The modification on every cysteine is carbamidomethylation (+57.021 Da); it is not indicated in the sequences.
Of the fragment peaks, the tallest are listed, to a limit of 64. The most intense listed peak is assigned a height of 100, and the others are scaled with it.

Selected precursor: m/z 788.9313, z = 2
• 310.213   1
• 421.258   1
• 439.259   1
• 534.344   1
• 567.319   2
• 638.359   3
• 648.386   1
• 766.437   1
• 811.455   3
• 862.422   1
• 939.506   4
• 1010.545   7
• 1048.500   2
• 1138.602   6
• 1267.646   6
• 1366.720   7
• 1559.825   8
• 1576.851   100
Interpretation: PIVEQAQYNIFVR
Chance of being right: 99%
Modifications: none
Intensity explained: 92%
Residues whose order the peaks leave open: P1-I2, F11-R13
Marked peaks:
ion	m/z
b3	310.21
y3	421.26
b4	439.26
y4	534.34
b5	567.32
b6	638.36
y5	648.39
y6	811.46
y7	939.51
y8	1010.55
y9	1138.60
y10	1267.65
y11	1366.72
p	1576.85

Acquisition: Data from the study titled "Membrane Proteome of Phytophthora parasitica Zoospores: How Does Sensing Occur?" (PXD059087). Sample origin: Phytophthora nicotianae. Sample details: material: zoospore flagella membrane fraction; time: zoospore stage; medium: V8 liquid medium, then 2% water agar for 7 days, zoospores released in water; extract: membrane-enriched (Mem-PER), SDS-PAGE gel band in-gel tryptic digest. The protein sample was treated with trypsin for digestion. Instrument | timsTOF Pro.